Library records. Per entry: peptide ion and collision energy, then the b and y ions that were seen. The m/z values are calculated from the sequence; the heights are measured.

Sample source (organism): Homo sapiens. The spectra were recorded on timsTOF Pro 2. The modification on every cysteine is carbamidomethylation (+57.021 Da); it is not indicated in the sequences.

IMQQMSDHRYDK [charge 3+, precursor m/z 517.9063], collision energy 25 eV
* 245.132 [20.1%] [b2]
* 373.190 [16.1%] [b3]
* 460.715 [25.9%] [y7++]
* 501.249 [13.2%] [b4]
* 526.235 [30.7%] [y8++]
* 581.304 [17.0%] [y4]
* 590.264 [56.6%] [y9++]
* 645.790 [29.6%] [b10++]
* 654.294 [98.6%] [y10++]
* 703.303 [16.1%] [b11++]
* 718.363 [24.7%] [y5]
* 719.814 [100.0%] [y11++]
* 833.390 [14.1%] [y6]
* 834.348 [13.5%] [b7]
* 920.422 [13.2%] [y7]
* 1051.463 [3.2%] [y8]
* 1179.521 [13.2%] [y9]

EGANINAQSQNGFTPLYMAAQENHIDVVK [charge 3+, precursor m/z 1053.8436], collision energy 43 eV
* 485.235 [26.2%] [b5]
* 541.285 [76.2%] [y9++]
* 599.278 [42.8%] [b6]
* 670.315 [45.2%] [b7]
* 759.375 [86.9%] [y13++]
* 885.406 [40.5%] [b9]
* 953.505 [23.8%] [y8]
* 988.501 [45.2%] [y17++]
* 1081.564 [47.6%] [y9]
* 1127.508 [57.1%] [b11]
* 1138.062 [60.7%] [y20++]
* 1181.578 [100.0%] [y21++]
* 1281.126 [66.7%] [y23++]
* 1331.597 [26.2%] [b13]
* 1338.148 [88.1%] [y24++]

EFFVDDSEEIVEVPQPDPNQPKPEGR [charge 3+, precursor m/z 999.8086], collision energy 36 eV
* 277.118 [66.4%] [b2]
* 406.225 [7.8%] [y7++]
* 424.187 [39.8%] [b3]
* 458.236 [74.2%] [y4]
* 511.773 [96.9%] [y9++]
* 523.255 [34.4%] [b4]
* 569.286 [70.3%] [y10++]
* 617.812 [62.5%] [y11++]
* 638.282 [32.8%] [b5]
* 681.842 [69.5%] [y12++]
* 683.383 [36.7%] [y6]
* 730.368 [100.0%] [y13++]
* 753.309 [30.5%] [b6]
* 779.902 [64.8%] [y14++]
* 840.341 [35.2%] [b7]
* 844.424 [41.4%] [y15++]
* 893.958 [50.0%] [y16++]
* 950.500 [43.8%] [y17++]
* 969.384 [28.1%] [b8]
* 1015.021 [39.1%] [y18++]
* 1022.538 [35.2%] [y9]
* 1079.542 [40.6%] [y19++]
* 1098.426 [32.0%] [b9]
* 1123.058 [60.9%] [y20++]
* 1180.572 [21.1%] [y21++]
* 1211.510 [50.8%] [b10]
* 1234.617 [46.9%] [y11]
* 1238.085 [43.8%] [y22++]
* 1287.620 [7.8%] [y23++]
* 1310.579 [37.5%] [b11]
* 1361.154 [30.5%] [y24++]
* 1362.676 [30.5%] [y12]
* 1459.729 [9.4%] [y13]
* 1538.690 [10.2%] [b13]

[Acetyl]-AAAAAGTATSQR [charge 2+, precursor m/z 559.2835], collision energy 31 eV
* 256.129 [24.3%] [b3]
* 327.166 [15.7%] [b4]
* 398.203 [2.3%] [b5]
* 455.225 [10.0%] [b6]
* 491.257 [11.9%] [y4]
* 562.294 [18.9%] [y5]
* 663.342 [9.4%] [y6]
* 720.363 [43.4%] [y7]
* 791.401 [100.0%] [y8]
* 862.438 [49.8%] [y9]
* 933.475 [8.9%] [y10]
* 943.448 [7.7%] [b11]

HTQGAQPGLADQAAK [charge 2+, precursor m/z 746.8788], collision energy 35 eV
* 289.187 [67.2%] [y3]
* 417.246 [85.9%] [y4]
* 424.194 [81.2%] [b4]
* 623.290 [79.7%] [b6]
* 870.468 [100.0%] [y9]
* 890.448 [95.3%] [b9]
* 998.527 [34.4%] [y10]
* 1069.564 [39.1%] [y11]
* 1254.644 [48.4%] [y13]
* 1346.645 [37.5%] [b14]

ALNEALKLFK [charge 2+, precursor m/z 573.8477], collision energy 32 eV
* 299.171 [59.0%] [b3]
* 407.265 [38.8%] [y3]
* 499.251 [60.1%] [b5]
* 535.360 [47.2%] [y4]
* 612.335 [20.2%] [b6]
* 648.444 [73.0%] [y5]
* 719.481 [55.6%] [y6]
* 740.430 [18.0%] [b7]
* 848.524 [100.0%] [y7]
* 853.514 [19.7%] [b8]
* 962.567 [98.9%] [y8]
* 1000.583 [33.2%] [b9]
* 1075.651 [17.4%] [y9]

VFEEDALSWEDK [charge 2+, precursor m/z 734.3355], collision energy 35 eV
* 247.144 [28.5%] [b2]
* 262.140 [12.6%] [y2]
* 376.187 [33.1%] [b3]
* 391.182 [16.6%] [y3]
* 505.229 [20.8%] [b4]
* 577.262 [45.0%] [y4]
* 620.256 [22.6%] [b5]
* 664.294 [100.0%] [y5]
* 691.293 [29.9%] [b6]
* 777.378 [69.2%] [y6]
* 804.377 [20.3%] [b7]
* 848.415 [37.3%] [y7]
* 891.409 [7.1%] [b8]
* 963.442 [70.3%] [y8]
* 1077.489 [4.6%] [b9]
* 1092.484 [62.5%] [y9]
* 1206.531 [4.6%] [b10]
* 1221.527 [95.1%] [y10]
* 1321.558 [1.7%] [b11]
* 1368.595 [9.8%] [y11]

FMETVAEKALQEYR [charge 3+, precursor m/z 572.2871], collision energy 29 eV
* 279.116 [21.3%] [b2]
* 338.182 [5.0%] [y2]
* 408.159 [10.5%] [b3]
* 454.253 [25.8%] [y7++]
* 504.247 [20.0%] [b9++]
* 509.206 [12.7%] [b4]
* 518.775 [16.5%] [y8++]
* 554.293 [23.5%] [y9++]
* 595.283 [18.0%] [y4]
* 603.828 [42.5%] [y10++]
* 608.275 [15.7%] [b5]
* 654.351 [25.8%] [y11++]
* 679.312 [19.8%] [b6]
* 708.367 [25.8%] [y5]
* 718.873 [100.0%] [y12++]
* 779.405 [19.8%] [y6]
* 784.393 [41.7%] [y13++]
* 907.500 [17.7%] [y7]
* 1036.542 [10.0%] [y8]
* 1107.579 [24.0%] [y9]
* 1120.571 [3.0%] [b10]
* 1307.695 [7.5%] [y11]

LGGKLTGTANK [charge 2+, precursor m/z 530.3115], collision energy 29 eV
* 332.193 [75.7%] [y3]
* 356.229 [33.0%] [b4]
* 433.241 [27.6%] [y4]
* 469.313 [76.8%] [b5]
* 490.262 [27.6%] [y5]
* 570.361 [36.8%] [b6]
* 591.310 [100.0%] [y6]
* 627.382 [29.7%] [b7]
* 704.394 [63.2%] [y7]
* 728.430 [49.2%] [b8]
* 799.467 [34.6%] [b9]
* 832.489 [13.0%] [y8]
* 889.510 [5.4%] [y9]
* 913.510 [30.8%] [b10]
* 946.532 [53.5%] [y10]

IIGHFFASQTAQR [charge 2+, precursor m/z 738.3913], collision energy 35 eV
* 421.256 [88.0%] [b4]
* 568.324 [100.0%] [b5]
* 603.321 [78.0%] [y5]
* 690.353 [69.0%] [y6]
* 715.393 [80.0%] [b6]
* 761.390 [78.0%] [y7]
* 786.430 [20.0%] [b7]
* 873.462 [11.0%] [b8]
* 908.458 [63.0%] [y8]
* 1055.527 [32.0%] [y9]
* 1102.568 [38.0%] [b10]
* 1173.605 [21.0%] [b11]
* 1249.607 [10.0%] [y11]

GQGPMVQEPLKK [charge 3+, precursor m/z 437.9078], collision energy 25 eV
* 275.208 [41.4%] [y2]
* 307.697 [7.8%] [y5++]
* 340.162 [52.3%] [b4]
* 388.292 [34.4%] [y3]
* 421.261 [75.0%] [y7++]
* 471.202 [46.9%] [b5]
* 485.345 [68.8%] [y4]
* 486.781 [100.0%] [y8++]
* 535.307 [50.0%] [y9++]
* 563.818 [89.8%] [y10++]
* 570.270 [18.0%] [b6]
* 614.387 [66.4%] [y5]
* 742.446 [100.0%] [y6]
* 841.514 [38.3%] [y7]
* 972.555 [53.1%] [y8]
* 1069.607 [44.5%] [y9]

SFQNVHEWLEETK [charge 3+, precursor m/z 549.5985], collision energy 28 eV
* 235.108 [29.9%] [b2]
* 248.160 [34.8%] [y2]
* 377.203 [27.7%] [y3]
* 506.246 [37.0%] [y4]
* 536.259 [35.9%] [y8++]
* 619.330 [15.8%] [y5]
* 642.815 [62.0%] [y10++]
* 706.844 [100.0%] [y11++]
* 713.337 [35.3%] [b6]
* 750.841 [26.6%] [b12++]
* 780.378 [28.8%] [y12++]
* 805.409 [33.7%] [y6]
* 934.452 [31.0%] [y7]
* 1071.510 [15.8%] [y8]

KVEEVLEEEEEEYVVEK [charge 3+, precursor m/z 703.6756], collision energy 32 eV
* 276.155 [49.1%] [y2]
* 319.181 [38.5%] [y5++]
* 357.213 [31.4%] [b3]
* 375.224 [33.2%] [y3]
* 414.229 [26.9%] [b7++]
* 448.224 [32.9%] [y7++]
* 474.292 [55.1%] [y4]
* 478.750 [26.9%] [b8++]
* 486.256 [13.4%] [b4]
* 512.745 [31.4%] [y8++]
* 543.272 [38.5%] [b9++]
* 577.267 [29.0%] [y9++]
* 585.324 [95.4%] [b5]
* 607.793 [3.9%] [b10++]
* 637.356 [41.7%] [y5]
* 641.788 [26.5%] [y10++]
* 672.314 [30.0%] [b11++]
* 698.408 [100.0%] [b6]
* 706.309 [35.3%] [y11++]
* 736.836 [28.3%] [b12++]
* 762.851 [14.5%] [y12++]
* 766.398 [52.0%] [y6]
* 818.367 [24.4%] [b13++]
* 827.451 [72.8%] [b7]
* 867.901 [14.5%] [b14++]
* 895.441 [48.0%] [y7]
* 917.436 [24.4%] [b15++]
* 956.494 [48.0%] [b8]
* 981.957 [21.9%] [b16++]
* 1024.483 [24.7%] [y8]
* 1085.536 [24.4%] [b9]
* 1153.526 [15.6%] [y9]
* 1214.579 [7.8%] [b10]
* 1282.568 [3.9%] [y10]
* 1343.621 [4.6%] [b11]
* 1472.664 [15.9%] [b12]
* 1635.727 [9.9%] [b13]